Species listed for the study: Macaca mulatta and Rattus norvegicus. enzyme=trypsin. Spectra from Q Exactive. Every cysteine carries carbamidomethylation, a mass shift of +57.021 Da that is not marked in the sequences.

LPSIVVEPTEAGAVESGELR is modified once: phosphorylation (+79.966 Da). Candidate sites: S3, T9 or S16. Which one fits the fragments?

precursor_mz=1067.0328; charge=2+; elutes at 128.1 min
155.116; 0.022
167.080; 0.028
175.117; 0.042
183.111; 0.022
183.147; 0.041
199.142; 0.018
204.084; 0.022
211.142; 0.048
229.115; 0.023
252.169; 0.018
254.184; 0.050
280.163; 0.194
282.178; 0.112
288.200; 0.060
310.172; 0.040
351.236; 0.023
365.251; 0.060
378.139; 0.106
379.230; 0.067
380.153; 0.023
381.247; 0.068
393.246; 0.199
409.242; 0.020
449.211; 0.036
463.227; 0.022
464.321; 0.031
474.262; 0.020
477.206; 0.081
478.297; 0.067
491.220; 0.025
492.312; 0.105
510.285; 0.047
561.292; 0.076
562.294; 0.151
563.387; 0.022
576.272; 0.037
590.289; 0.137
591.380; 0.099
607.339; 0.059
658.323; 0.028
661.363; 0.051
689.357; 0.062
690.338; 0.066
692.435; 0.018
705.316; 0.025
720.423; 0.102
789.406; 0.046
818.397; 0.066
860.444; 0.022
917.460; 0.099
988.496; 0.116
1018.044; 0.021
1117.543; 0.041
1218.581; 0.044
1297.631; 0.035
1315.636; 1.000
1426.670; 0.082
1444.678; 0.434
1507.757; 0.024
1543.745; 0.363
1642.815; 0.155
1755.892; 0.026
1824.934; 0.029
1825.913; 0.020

Localized to S3: LPS[+79.9663]IVVEPTEAGAVESGELR. Looking at y13 at 1315.636, y14 at 1444.678 and y15 at 1543.745, the match is with S3, not with T9. Ion(s) y13 at 1315.636, y14 at 1444.678 and y15 at 1543.745: match for S3, no match for S16.

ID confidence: 99%
Explained peaks: y1 (175.12), a2 (183.15), internal VV (199.14), b2 (211.14), internal VE (229.12), b3-H3PO4 (280.16), y2 (288.20), b3 (378.14), internal S[+79.9663]IV (380.15), b4-H3PO4 (393.25), a4 (463.23), y4 (474.26), internal PS[+79.9663]IV (477.21), b4 (491.22), b5-H3PO4 (492.31), y5 (561.29), a5 (562.29), internal PS[+79.9663]IVV (576.27), b5 (590.29), b6-H3PO4 (591.38), y13^2 (658.32), a6 (661.36), b6 (689.36), y6 (690.34), internal PS[+79.9663]IVVE (705.32), b7-H3PO4 (720.42), y7 (789.41), b7 (818.40), y8 (860.44), y9 (917.46), y10 (988.50), y11 (1117.54), y12 (1218.58), y13-H2O (1297.63), y13 (1315.64), y14-H2O (1426.67), y14 (1444.68), y15 (1543.75), y16 (1642.82), y17 (1755.89), y18-H3PO4 (1824.93)